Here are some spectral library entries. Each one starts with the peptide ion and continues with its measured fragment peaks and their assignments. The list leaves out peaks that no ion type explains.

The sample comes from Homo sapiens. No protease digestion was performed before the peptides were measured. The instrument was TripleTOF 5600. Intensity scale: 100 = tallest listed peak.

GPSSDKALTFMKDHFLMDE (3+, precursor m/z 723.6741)
263.085:100.00 y2
120.081:95.17 immonium F
1515.746:62.65 b14
127.087:58.50 a2
643.300:44.46 b7
400.168:37.84 DHF internal
247.074:37.70 MD internal
253.095:36.04 DH internal
148.062:33.15 y1
394.130:31.05 y3
155.079:29.22 b2
572.273:28.56 b6
104.054:26.46 immonium M
444.170:26.22 b5
1165.498:24.91 y9
756.393:24.21 b8
888.447:23.19 b16^2
857.433:23.18 b9
242.112:22.84 b3
528.262:22.61 KDHF internal
717.671:22.49 prec-18^3
1034.474:22.44 y8
831.904:22.23 b15^2
1906.873:21.96 b17
953.964:21.80 b17^2
110.069:19.36 immonium H
625.309:18.99 b7-18
986.515:18.55 b10-18
758.354:18.12 b14^2
1011.482:17.93 b18^2
Confidence: very high, 99%

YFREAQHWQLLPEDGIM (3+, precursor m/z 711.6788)
136.076:100.00 immonium Y
680.329:98.19 b10^2
623.789:86.77 b9^2
399.154:68.07 PEDG internal
150.060:64.40 y1
736.880:62.99 b11^2
120.082:59.47 immonium F
1118.541:36.40 b8
110.074:35.30 immonium H
795.373:31.86 b6
1246.551:31.27 b9
935.950:27.71 b15^2
1090.521:24.22 a8
1444.761:23.88 a11
559.757:23.13 b8^2
992.482:21.12 b16^2
159.090:20.92 immonium W
1813.856:20.58 b14
904.429:20.01 a7
1472.744:18.63 b11
932.444:18.35 b7
Confidence: very high, 99%